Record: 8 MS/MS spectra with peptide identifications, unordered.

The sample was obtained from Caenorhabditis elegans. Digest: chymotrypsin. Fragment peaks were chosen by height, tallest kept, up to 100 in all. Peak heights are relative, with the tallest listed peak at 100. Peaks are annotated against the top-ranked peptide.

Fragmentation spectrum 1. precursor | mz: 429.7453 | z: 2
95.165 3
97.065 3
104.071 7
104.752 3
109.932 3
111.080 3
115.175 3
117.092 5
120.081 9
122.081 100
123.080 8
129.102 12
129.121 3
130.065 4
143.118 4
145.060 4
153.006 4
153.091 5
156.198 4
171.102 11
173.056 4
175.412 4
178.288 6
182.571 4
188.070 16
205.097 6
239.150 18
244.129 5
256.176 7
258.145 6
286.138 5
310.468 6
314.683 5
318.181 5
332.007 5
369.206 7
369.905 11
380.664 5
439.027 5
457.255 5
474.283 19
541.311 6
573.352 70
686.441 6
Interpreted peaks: y4+ = 573.352 | y3+ = 474.283 | y5+ = 686.441 | y1+ = 205.097 | b5+ = 541.311 | a3+ = 258.145 | y3-NH3+ = 457.255 | y2+ = 318.181 | b3+ = 286.138 | a2+ = 145.060 | b2+ = 173.056
What it could be:
1. DGIVRLW - firm
Residues whose order the peaks leave open: D1-G2

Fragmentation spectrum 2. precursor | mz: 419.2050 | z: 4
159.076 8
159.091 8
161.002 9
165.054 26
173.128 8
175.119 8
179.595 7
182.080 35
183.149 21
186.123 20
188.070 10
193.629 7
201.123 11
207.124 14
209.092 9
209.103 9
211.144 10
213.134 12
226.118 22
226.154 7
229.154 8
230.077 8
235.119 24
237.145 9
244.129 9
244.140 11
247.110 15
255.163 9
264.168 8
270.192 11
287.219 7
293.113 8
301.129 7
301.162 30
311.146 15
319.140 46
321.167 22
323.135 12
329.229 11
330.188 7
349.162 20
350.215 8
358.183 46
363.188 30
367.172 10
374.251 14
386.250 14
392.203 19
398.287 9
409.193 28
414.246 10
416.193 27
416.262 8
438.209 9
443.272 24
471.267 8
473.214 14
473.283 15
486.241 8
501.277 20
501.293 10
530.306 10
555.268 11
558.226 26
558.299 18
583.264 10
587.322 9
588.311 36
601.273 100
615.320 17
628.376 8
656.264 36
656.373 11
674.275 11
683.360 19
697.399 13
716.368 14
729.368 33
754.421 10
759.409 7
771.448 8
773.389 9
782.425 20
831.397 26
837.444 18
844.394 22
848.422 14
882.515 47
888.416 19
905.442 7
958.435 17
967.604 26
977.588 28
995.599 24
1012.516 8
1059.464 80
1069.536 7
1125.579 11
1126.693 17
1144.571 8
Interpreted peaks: y6+ = 601.273 | b4+ = 358.183 | y2+ = 319.140 | y1+ = 182.080 | y7+ = 729.368 | internal GSR = 301.162 | y3+ = 416.193 | a5+ = 443.272 | y8+ = 844.394 | internal GGPH = 349.162 | b6+ = 558.299 | b7+ = 615.320 | y9+ = 958.435 | y4+ = 473.214 | b8+ = 716.368 | internal GSRL = 414.246 | a6+ = 530.306 | a7+ = 587.322 | b5+ = 471.267 | b12+ = 1144.571 | a4+ = 330.188 | b4++ = 179.595 | y2-H2O+ = 301.129
What it could be:
1. GGSRLSGTNDKAGGPHY - firm
Residues whose order the peaks leave open: G1-R4

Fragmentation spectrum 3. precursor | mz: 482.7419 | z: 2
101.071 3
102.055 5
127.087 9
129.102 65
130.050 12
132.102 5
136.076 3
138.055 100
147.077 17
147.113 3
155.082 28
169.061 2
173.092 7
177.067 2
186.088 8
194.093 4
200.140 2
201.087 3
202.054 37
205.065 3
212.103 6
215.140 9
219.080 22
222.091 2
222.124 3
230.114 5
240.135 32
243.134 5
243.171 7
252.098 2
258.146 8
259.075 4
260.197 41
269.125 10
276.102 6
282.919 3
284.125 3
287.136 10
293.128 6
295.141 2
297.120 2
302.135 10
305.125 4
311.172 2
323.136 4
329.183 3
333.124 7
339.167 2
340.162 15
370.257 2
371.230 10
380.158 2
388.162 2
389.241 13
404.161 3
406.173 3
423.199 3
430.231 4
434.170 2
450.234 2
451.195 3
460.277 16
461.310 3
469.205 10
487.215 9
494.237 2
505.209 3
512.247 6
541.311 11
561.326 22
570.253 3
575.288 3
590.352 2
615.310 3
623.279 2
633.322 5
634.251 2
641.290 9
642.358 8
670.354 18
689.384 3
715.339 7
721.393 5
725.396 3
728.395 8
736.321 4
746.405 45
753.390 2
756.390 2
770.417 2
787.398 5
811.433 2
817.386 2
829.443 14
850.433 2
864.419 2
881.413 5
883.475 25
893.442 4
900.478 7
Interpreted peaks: y7+ = 746.405 | y2+ = 260.197 | b2-CH4SO+ = 155.082 | b2+ = 219.080 | y5+ = 561.326 | y4+ = 460.277 | b4-CH4SO+ = 340.162 | y8-CH4SO+ = 829.443 | y3+ = 389.241 | internal GQT-H2O = 269.125 | internal GQT = 287.136 | y3-H2O+ = 371.230 | internal TAE = 302.135 | b7-CH4SO+ = 641.290 | y7-H2O+ = 728.395 | y2-NH3+ = 243.171 | internal M(+15.99)GQ = 333.124 | b3-CH4SO+ = 212.103 | b3+ = 276.102 | b6-CH4SO+ = 512.247 | E immonium = 102.055 | y1+ = 132.102 | y8+ = 893.442 | internal TAEK = 430.231 | internal TAE-H2O = 284.125 | Q immonium = 101.071 | b4+ = 404.161 | internal AEK = 329.183 | b5+ = 505.209 | y6+ = 689.384 | internal M(+15.99)GQT = 434.170 | internal AEK-H2O = 311.172
What it could be:
1. AM(+15.99)GQTAEKL - firm
Residues whose order the peaks leave open: none

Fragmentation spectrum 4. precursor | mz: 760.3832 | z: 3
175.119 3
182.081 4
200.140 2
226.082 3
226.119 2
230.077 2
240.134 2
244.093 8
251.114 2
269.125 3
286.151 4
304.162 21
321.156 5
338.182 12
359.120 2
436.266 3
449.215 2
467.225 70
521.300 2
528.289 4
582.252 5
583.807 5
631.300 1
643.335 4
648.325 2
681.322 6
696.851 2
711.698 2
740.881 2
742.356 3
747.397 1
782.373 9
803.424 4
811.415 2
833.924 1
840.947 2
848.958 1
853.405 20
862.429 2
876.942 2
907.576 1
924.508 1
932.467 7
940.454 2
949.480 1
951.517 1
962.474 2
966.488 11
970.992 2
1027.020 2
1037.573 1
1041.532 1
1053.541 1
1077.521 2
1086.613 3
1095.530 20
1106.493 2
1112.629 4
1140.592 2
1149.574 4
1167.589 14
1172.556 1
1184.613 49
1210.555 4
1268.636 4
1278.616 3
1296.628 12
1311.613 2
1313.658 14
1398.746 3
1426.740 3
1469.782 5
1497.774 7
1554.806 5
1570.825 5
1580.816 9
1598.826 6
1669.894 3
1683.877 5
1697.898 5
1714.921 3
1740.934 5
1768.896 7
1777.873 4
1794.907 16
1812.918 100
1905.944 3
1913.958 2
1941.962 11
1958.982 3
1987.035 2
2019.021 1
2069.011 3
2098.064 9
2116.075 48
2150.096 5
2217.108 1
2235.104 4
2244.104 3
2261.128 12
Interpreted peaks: b16+ = 1812.918 | y3+ = 467.225 | b10+ = 1184.613 | y7+ = 853.405 | y9+ = 1095.530 | b10-NH3+ = 1167.589 | b11+ = 1313.658 | b11-NH3+ = 1296.628 | y2+ = 338.182 | y8+ = 966.488 | b17+ = 1941.962 | b14-H2O+ = 1580.816 | b18+ = 2098.064 | y6+ = 782.373 | b2+ = 244.093 | b13+ = 1497.774 | b14+ = 1598.826 | y5+ = 681.322 | y4+ = 582.252 | y18+ = 2150.096 | a14+ = 1570.825 | y2-NH3+ = 321.156 | b15+ = 1697.898 | b10-H2O++ = 583.807 | a13+ = 1469.782 | internal ER = 286.151 | y10+ = 1210.555 | y1+ = 182.081 | b12+ = 1426.740 | b2-H2O+ = 226.082 | y16-NH3+ = 1905.944 | a15+ = 1669.894 | a12+ = 1398.746 | y9-H2O+ = 1077.521 | y3-H2O+ = 449.215 | b13-NH3++ = 740.881 | b11-H2O++ = 648.325 | b17-H2O++ = 962.474 | a17+ = 1913.958 | y11+ = 1311.613 | y17-NH3+ = 2019.021 | b8-NH3+ = 951.517
What it could be:
1. ENIKRRGNTDEIATVDERY - firm
Residues whose order the peaks leave open: I3-N8

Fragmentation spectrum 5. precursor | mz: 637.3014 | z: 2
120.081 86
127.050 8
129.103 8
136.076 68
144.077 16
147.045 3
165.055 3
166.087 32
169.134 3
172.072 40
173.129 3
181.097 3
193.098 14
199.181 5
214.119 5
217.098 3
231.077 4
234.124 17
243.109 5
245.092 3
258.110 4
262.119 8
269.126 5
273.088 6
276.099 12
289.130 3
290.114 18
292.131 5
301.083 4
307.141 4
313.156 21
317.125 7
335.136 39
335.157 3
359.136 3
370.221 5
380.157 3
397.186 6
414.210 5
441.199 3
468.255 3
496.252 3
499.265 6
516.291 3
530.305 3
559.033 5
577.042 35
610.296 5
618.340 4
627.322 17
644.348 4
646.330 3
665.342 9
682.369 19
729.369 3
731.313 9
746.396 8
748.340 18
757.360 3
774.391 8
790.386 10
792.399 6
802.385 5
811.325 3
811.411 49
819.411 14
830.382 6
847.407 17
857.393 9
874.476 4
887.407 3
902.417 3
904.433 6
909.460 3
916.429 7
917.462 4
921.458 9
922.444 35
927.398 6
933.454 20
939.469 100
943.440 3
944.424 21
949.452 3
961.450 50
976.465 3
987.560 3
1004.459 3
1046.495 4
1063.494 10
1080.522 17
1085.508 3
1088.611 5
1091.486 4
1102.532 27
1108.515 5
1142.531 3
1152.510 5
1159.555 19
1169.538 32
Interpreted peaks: y7+ = 939.469 | F immonium = 120.081 | Y immonium = 136.076 | b8+ = 961.450 | y6+ = 811.411 | b2+ = 172.072 | b3+ = 335.136 | y7-NH3+ = 922.444 | y1+ = 166.087 | y8+ = 1102.532 | y2+ = 313.156 | b8-NH3+ = 944.424 | a8+ = 933.454 | y5+ = 682.369 | y9+ = 1159.555 | b6+ = 748.340 | b7+ = 847.407 | a9+ = 1080.522 | internal NF-CO = 234.124 | a2+ = 144.077 | a7+ = 819.411 | y7-H2O+ = 921.458 | y5-NH3+ = 665.342 | b6-NH3+ = 731.313 | internal NF = 262.119 | b3-H2O+ = 317.125 | b7-NH3+ = 830.382 | internal ERVN = 499.265 | internal VN = 214.119 | internal RVN = 370.221 | internal YQ = 292.131 | b9+ = 1108.515 | internal QER = 414.210 | internal QE = 258.110 | a3+ = 307.141 | b9-NH3+ = 1091.486 | y8-NH3+ = 1085.508 | b8-H2O+ = 943.440 | y9-NH3+ = 1142.531
What it could be:
1. NGYQERVNFF - firm
Residues whose order the peaks leave open: none

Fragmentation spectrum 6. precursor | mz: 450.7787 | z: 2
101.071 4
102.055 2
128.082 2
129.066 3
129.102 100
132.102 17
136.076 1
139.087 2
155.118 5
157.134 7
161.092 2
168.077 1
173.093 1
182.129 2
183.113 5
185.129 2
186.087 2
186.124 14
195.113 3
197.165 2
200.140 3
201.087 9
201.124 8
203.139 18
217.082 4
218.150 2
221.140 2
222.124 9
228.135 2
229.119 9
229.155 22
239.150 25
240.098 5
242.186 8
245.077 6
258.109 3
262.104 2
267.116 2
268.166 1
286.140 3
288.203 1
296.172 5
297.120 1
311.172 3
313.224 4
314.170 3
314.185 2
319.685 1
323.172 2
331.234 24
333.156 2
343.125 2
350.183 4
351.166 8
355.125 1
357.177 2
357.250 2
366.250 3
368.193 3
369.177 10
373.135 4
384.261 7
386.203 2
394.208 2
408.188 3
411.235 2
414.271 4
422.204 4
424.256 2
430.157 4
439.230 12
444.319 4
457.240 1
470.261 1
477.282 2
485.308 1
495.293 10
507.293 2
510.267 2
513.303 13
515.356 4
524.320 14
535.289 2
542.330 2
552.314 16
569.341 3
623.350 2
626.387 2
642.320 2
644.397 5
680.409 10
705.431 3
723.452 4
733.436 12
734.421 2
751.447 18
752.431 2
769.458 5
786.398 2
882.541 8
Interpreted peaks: b2-H2O+ = 239.150 | y3+ = 331.234 | y2+ = 203.139 | b7-H2O+ = 751.447 | y1+ = 132.102 | b5-H2O+ = 552.314 | b4-H2O+ = 439.230 | b3-NH3+ = 369.177 | b6-H2O+ = 680.409 | internal AIKA = 384.261 | b7+ = 769.458 | y6+ = 644.397 | y4+ = 444.319 | a1+ = 101.071 | y3-H2O+ = 313.224 | y5+ = 515.356 | internal EAI = 314.170 | b3-H2O+ = 368.193 | y6-H2O+ = 626.387 | b7-NH3+ = 752.431 | E immonium = 102.055 | b3+ = 386.203 | y2-H2O+ = 185.129 | b4+ = 457.240
What it could be:
1. QKEAIKAL - firm
Residues whose order the peaks leave open: Q1-K2

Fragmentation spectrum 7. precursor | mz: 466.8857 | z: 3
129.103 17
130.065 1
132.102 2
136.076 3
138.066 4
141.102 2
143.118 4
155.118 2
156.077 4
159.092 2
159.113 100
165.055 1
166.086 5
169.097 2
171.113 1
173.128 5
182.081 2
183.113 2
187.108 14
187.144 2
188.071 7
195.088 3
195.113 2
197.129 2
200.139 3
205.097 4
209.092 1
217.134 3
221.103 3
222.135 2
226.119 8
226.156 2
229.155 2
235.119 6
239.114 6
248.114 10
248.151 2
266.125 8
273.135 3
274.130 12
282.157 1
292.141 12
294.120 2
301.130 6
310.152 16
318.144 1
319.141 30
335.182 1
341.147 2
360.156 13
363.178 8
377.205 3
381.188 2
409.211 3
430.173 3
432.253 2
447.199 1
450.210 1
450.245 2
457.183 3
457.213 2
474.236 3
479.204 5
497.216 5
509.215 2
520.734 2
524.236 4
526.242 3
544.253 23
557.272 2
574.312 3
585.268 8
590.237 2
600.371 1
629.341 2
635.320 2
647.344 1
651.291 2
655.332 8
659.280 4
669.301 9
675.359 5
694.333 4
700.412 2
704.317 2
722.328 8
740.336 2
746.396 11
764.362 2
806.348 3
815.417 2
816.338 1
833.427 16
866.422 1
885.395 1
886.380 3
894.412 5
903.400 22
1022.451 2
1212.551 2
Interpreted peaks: a2+ = 159.113 | y2+ = 319.141 | y4+ = 544.253 | y7+ = 903.400 | internal ATH = 310.152 | b2+ = 187.108 | internal PFD = 360.156 | internal ATH-H2O = 292.141 | internal PFDPQH = 722.328 | internal PFDPQ = 585.268 | internal PQH = 363.178 | y2-H2O+ = 301.130 | internal HPFD = 497.216 | y5+ = 659.280 | Y immonium = 136.076 | y4-H2O+ = 526.242 | y3-NH3+ = 430.173 | y6+ = 806.348 | y7-NH3+ = 886.380 | b2-H2O+ = 169.097 | y8-H2O+ = 1022.451 | y10+ = 1212.551 | y1+ = 182.081 | y8++ = 520.734 | internal DPQ = 341.147 | y3+ = 447.199 | y7-H2O+ = 885.395
What it could be:
1. SVATHPFDPQHY - firm
Residues whose order the peaks leave open: S1-V2, A3-T4

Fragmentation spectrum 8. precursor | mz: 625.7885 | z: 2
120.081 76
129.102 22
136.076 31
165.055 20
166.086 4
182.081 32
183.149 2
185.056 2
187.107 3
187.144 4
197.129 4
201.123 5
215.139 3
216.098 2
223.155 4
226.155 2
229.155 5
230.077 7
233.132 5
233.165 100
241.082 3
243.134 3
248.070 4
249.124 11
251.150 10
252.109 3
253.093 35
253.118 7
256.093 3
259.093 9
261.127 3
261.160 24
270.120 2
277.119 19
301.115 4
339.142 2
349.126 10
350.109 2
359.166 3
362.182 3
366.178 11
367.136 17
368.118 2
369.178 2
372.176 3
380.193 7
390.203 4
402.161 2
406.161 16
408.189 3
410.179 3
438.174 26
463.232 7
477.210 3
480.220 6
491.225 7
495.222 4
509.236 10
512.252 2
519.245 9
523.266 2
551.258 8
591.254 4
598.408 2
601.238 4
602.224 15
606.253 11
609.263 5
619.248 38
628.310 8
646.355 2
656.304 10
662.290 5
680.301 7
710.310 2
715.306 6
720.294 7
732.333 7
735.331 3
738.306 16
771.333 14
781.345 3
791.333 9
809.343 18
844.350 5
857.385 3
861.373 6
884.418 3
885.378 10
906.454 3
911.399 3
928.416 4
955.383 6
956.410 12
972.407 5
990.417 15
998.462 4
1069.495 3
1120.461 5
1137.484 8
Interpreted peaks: a2+ = 233.165 | F immonium = 120.081 | y5+ = 619.248 | internal HD = 253.093 | y1+ = 182.081 | Y immonium = 136.076 | internal HDNA = 438.174 | b2+ = 261.160 | internal FE = 277.119 | internal HDN = 367.136 | internal FEE = 406.161 | y8+ = 990.417 | y5-NH3+ = 602.224 | internal FE-CO = 249.124 | internal IHD = 366.178 | internal IH = 251.150 | internal EEIH = 509.236 | b4+ = 519.245 | internal EE = 259.093 | y9+ = 1137.484 | y6+ = 732.333 | y2+ = 253.118 | internal DN = 230.077 | internal EIH = 380.193 | internal IHDN = 480.220 | y6-NH3+ = 715.306 | y7+ = 861.373 | y9-NH3+ = 1120.461 | y8-H2O+ = 972.407 | y7-NH3+ = 844.350 | internal DNA = 301.115 | b3+ = 390.203 | internal EIHD = 495.222 | b8+ = 998.462 | internal IH-CO = 223.155 | y5-H2O+ = 601.238 | internal EI = 243.134 | b7+ = 884.418 | internal EI-CO = 215.139 | internal EIH-H2O = 362.182 | internal EEI = 372.176 | internal EE-H2O = 241.082 | b9+ = 1069.495
What it could be:
1. IFEEIHDNAY - firm
Residues whose order the peaks leave open: H6-D7